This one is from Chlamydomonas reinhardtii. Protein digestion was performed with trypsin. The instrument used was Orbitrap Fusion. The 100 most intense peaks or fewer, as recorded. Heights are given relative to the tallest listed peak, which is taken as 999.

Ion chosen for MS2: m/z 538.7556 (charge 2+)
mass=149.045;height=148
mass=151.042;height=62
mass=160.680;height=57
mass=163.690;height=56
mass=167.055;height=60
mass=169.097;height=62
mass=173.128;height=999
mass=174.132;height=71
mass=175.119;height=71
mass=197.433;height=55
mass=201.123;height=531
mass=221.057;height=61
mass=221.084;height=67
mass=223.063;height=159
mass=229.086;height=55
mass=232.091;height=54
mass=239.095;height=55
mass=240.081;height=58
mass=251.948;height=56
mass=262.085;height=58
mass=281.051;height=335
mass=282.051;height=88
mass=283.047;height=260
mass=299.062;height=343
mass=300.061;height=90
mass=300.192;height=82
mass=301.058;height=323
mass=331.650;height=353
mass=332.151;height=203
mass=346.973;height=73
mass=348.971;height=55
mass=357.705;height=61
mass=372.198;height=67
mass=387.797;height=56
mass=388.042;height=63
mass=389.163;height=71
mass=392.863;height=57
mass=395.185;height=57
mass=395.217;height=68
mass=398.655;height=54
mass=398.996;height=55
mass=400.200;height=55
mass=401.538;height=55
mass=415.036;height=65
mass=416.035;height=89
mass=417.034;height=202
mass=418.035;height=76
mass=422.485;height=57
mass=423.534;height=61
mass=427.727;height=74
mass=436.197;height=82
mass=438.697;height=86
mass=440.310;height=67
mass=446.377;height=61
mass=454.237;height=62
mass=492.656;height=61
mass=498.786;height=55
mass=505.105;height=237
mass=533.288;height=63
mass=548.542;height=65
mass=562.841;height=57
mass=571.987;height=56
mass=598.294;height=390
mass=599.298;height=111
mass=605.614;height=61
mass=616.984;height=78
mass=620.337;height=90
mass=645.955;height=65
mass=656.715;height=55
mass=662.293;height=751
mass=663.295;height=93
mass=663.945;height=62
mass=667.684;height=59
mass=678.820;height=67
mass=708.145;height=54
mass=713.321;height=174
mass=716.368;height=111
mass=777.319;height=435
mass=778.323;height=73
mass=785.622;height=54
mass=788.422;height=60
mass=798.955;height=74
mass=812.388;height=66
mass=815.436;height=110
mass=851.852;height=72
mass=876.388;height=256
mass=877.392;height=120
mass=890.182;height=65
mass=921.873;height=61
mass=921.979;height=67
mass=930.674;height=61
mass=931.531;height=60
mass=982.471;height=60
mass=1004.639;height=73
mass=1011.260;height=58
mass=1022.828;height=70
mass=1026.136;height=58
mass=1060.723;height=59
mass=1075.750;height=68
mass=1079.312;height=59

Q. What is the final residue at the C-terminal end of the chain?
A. Arginine, R.

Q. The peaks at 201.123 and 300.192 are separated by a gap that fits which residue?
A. Gap of 99.069 observed, consistent with residue mass 99.068 for valine (V).

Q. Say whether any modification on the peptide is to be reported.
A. Yes, record oxidation on M9.

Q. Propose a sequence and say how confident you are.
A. {"SLVDPEGGM[Oxidation]R": "99%"}

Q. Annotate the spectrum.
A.
- 173.13: a2
- 174.13: a2+i
- 175.12: y1
- 201.12: b2
- 262.09: internal-GGM[Oxidation]
- 300.19: b3
- 331.65: y6^2
- 332.15: y6^2+i
- 372.20: y4-CH4SO
- 389.16: y7^2
- 436.20: y4
- 438.70: y8^2
- 598.29: y6-CH4SO
- 599.30: y6-CH4SO+i
- 662.29: y6
- 663.30: y6+i
- 713.32: y7-CH4SO
- 777.32: y7
- 778.32: y7+i
- 812.39: y8-CH4SO
- 876.39: y8
- 877.39: y8+i

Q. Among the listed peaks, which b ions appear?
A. b2 and b3.

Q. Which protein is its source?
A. Zeta-carotene desaturase (CHLRE_07g314150v5, A8I647), residues 221 to 230.